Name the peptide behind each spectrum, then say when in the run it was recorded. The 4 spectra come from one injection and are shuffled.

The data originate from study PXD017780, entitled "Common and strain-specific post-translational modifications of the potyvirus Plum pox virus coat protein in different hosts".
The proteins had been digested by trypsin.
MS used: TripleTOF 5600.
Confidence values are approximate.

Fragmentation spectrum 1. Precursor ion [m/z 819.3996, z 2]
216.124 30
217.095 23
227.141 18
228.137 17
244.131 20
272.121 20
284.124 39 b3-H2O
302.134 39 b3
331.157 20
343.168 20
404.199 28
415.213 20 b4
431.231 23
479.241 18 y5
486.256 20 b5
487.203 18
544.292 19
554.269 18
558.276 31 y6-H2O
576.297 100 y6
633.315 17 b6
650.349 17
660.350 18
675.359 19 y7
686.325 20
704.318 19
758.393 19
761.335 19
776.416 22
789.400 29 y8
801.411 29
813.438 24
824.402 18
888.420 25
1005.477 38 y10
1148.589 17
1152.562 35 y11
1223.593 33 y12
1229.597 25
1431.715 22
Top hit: DSVLAFSENVPGTSSK
Confidence in the match: almost certain, 99%
RT: 30.4 min

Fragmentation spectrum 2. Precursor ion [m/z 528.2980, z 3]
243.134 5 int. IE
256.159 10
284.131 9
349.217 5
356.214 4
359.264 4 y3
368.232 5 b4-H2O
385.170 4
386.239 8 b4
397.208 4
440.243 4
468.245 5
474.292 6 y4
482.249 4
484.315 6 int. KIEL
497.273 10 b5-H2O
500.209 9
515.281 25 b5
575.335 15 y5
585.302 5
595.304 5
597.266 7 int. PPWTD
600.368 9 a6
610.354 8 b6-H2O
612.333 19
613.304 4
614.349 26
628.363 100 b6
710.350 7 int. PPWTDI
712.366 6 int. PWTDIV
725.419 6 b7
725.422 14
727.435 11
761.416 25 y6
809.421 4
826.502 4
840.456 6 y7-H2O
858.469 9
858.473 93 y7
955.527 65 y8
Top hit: SGKIELPPWTDIVK
Confidence in the match: almost certain, 99%
RT: 36.1 min

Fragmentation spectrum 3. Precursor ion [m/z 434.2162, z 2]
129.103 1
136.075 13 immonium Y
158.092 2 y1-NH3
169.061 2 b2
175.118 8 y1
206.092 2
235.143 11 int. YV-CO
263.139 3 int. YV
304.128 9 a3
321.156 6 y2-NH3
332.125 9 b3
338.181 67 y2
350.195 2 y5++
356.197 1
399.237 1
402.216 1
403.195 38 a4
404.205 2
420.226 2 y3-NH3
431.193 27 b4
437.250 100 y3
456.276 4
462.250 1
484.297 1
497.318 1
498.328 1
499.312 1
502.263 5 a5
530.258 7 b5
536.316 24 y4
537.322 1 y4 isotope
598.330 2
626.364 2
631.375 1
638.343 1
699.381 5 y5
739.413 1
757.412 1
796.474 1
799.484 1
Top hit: (pyro)-QGYVVYR
Confidence in the match: almost certain, 99%
RT: 26.1 min

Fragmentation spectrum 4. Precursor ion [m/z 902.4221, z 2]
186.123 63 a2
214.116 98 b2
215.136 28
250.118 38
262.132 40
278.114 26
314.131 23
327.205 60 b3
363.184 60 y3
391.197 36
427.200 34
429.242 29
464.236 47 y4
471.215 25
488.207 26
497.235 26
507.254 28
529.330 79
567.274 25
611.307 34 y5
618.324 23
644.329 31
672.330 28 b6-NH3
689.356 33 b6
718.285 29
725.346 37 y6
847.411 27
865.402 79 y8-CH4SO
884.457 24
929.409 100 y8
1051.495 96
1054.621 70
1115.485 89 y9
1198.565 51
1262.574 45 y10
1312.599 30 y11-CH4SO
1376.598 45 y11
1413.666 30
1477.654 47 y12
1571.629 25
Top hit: NVLTNFWGM(ox)NFTTDK
Confidence in the match: almost certain, 99%
RT: 37.1 min